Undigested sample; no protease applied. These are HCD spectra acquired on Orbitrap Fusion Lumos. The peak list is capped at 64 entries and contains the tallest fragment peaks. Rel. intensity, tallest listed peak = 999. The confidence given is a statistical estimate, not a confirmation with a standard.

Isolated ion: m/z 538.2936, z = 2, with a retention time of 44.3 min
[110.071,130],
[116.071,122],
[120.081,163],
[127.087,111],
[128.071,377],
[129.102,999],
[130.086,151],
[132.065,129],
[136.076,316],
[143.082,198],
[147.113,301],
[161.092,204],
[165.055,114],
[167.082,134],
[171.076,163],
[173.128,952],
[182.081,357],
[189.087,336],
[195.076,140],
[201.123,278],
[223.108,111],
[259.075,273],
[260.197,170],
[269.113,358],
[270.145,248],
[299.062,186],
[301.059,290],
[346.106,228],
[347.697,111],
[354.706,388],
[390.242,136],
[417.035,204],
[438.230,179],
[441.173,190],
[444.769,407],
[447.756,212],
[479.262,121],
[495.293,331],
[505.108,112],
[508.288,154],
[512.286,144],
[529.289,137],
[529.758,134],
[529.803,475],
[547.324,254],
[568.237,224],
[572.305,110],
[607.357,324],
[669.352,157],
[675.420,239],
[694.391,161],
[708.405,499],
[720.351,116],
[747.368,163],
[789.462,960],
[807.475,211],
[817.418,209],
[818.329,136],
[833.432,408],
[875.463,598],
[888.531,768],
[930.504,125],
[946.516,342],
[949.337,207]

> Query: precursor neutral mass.
(m/z − 1.00728) × 2 = 1074.573 Da.

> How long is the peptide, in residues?
Residue count: 9.

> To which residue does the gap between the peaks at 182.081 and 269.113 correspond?
A gap of 87.032 fits serine (S), residue mass 87.032.

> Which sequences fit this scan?
TVKIEHVSY
Assignment confidence: 99%

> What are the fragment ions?
110.071: immonium H; 136.076: immonium Y; 173.128: a2; 182.081: y1; 201.123: b2; 269.113: y2; 354.706: b6 2+; 447.756: b8 2+; 479.262: internal IEHV; 508.288: internal KIEH; 529.289: parent-H2O 2+; 708.405: b6; 747.368: y6; 789.462: b7-H2O; 807.475: b7; 875.463: y7
Looks chimeric with: STVNKWTLK (2+, m/z 538.81): 147.113: y1; 189.087: b2; 260.197: y2; 547.324: y4; 675.420: y5; 817.418: b7; 888.531: y7; 930.504: b8